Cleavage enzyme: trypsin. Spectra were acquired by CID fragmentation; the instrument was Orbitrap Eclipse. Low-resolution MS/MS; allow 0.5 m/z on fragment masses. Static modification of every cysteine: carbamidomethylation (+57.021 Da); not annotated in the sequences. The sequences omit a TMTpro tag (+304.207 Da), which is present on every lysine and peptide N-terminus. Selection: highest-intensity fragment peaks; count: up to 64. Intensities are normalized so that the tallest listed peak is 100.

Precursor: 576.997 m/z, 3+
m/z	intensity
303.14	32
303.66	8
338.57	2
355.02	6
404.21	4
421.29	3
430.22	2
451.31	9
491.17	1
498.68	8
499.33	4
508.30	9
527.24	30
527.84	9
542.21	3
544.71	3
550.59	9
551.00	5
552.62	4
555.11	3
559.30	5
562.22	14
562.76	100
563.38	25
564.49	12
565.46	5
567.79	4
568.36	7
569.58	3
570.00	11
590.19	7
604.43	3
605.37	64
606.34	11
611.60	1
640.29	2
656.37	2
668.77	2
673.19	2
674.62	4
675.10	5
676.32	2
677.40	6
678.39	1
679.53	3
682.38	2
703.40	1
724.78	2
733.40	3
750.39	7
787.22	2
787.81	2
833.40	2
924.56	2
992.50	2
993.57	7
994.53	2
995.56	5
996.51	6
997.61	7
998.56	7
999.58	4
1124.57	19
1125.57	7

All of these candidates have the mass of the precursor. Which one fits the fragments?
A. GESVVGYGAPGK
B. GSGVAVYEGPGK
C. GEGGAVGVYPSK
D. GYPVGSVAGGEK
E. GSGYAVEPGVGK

GESVVGYGAPGK (A). b and y ions that find a matching peak: 13 for A, 8 for B, 7 for C, 1 for D and 2 for E.

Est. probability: 99%
Assigned peaks:
y3++	303.14
y1+	451.31
y2+	508.30
b8++ or y8++	527.24
b9++	562.76
y3+	605.37
y3+ isotope	606.34
b4+	677.40
b4+ isotope	678.39
y5+	733.40
b6+	833.40
b7+	996.51
b9+	1124.57
b9+ isotope	1125.57